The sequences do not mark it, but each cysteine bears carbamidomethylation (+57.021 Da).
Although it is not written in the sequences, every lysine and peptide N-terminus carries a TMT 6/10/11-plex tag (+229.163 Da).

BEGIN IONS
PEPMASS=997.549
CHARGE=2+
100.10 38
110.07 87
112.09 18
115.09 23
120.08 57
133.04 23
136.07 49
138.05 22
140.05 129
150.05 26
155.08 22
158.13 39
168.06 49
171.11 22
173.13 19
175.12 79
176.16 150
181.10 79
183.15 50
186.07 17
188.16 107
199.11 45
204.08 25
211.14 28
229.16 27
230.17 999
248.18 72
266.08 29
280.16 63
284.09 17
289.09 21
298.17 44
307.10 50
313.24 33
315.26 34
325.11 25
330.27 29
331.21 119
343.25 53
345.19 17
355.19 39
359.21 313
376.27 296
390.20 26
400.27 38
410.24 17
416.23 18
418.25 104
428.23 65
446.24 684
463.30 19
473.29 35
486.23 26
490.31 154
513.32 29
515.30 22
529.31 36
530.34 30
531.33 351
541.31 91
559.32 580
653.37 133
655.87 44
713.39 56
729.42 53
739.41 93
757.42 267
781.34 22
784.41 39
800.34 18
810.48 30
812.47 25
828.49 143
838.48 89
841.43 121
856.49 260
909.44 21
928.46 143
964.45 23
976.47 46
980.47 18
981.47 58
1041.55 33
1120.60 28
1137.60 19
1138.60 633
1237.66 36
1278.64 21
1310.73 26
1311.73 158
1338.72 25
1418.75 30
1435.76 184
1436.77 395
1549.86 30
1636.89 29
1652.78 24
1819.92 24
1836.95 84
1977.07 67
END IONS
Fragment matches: 376.27: y1, 490.31: y2, 653.37: y3, 784.41: y4, 841.43: y5, 928.46: y6, 1041.55: y7, 1138.60: y8, 1237.66: y9, 1338.72: y10, 1435.76: y11, 359.21: b1, 446.24: b2, 559.32: b3, 757.42: b5, 856.49: b6, 473.29: y2-NH3, 1120.60: y8-H2O, 428.23: b2-H2O, 541.31: b3-H2O, 739.41: b5-H2O, 838.48: b6-H2O, 331.21: a1, 418.25: a2, 531.33: a3, 729.42: a5, 828.49: a6, 171.11: internal PT-CO, 181.10: internal PT-H2O, 183.15: internal LP-CO, 199.11: internal PT, 211.14: internal LP, 280.16: internal SLP-H2O, 298.17: internal SLP, 355.19: internal PLSG, 486.23: internal PLSGM, 136.07: immonium Y, 230.17: cleaved tag
Call: ESLPTVPLSGMYNK
Reliability: very high
Calculated monoisotopic mass: 1993.0960 Da
Explained intensity: 70%
Cleavages seen: 13 of 13
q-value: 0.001
Source protein: Ubiquitin-like domain-containing protein (NEMVEDRAFT_v1g93761, A7RUD6)
Position in protein: 147-160
Species: Nematostella vectensis

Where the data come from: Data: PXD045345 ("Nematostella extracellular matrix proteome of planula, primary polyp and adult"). Sample source (organism): Nematostella vectensis. Experimental condition: material: decellularized mesoglea (extracellular matrix). Protease used: trypsin. Run on Q Exactive.